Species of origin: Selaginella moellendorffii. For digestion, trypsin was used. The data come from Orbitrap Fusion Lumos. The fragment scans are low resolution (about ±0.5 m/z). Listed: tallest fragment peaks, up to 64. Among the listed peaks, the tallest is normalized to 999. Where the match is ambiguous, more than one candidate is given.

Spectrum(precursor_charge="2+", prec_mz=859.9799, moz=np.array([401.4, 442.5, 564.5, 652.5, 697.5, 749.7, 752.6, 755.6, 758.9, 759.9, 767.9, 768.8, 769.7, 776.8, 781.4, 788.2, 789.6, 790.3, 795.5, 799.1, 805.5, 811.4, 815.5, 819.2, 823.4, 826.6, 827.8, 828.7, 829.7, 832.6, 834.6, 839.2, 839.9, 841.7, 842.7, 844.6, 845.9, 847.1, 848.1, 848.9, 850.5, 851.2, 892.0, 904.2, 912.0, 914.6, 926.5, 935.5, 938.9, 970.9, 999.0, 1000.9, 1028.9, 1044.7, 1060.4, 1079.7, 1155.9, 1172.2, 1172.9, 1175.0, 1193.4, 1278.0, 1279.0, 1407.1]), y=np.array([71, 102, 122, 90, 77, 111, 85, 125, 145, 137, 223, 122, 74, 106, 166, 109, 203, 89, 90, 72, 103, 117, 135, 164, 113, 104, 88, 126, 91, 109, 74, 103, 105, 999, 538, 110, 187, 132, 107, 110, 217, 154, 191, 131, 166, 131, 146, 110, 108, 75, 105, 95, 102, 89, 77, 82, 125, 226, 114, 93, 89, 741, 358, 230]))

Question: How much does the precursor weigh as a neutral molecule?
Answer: Neutral mass: 1717.945 Da; formula: (m/z − 1.00728) × 2.

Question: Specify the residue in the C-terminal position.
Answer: Arginine (R).

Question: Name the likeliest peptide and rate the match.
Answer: AIQEPLENIFYLLR
Posterior probability: 99%

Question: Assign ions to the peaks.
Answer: 401.4 (y3); 442.5 (b4); 564.5 (y4); 652.5 (b6); 781.4 (b7); 938.9 (y7); 1155.9 (b10); 1278.0 (y10); 1279.0 (y10 isotope); 1407.1 (y11)

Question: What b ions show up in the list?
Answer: b4, b6, b7 and b10.

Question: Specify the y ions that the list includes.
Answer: y3, y4, y7, y10 and y11.

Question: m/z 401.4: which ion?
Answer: The peak at m/z 401.4 is the ion y3, which here means the last 3 residues (LLR), charge 1+.

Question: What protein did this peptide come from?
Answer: PPIase cyclophilin-type domain-containing protein (SELMODRAFT_408578, D8R8R1), residues 47 to 60 (not unique: other genes encoding it, 1).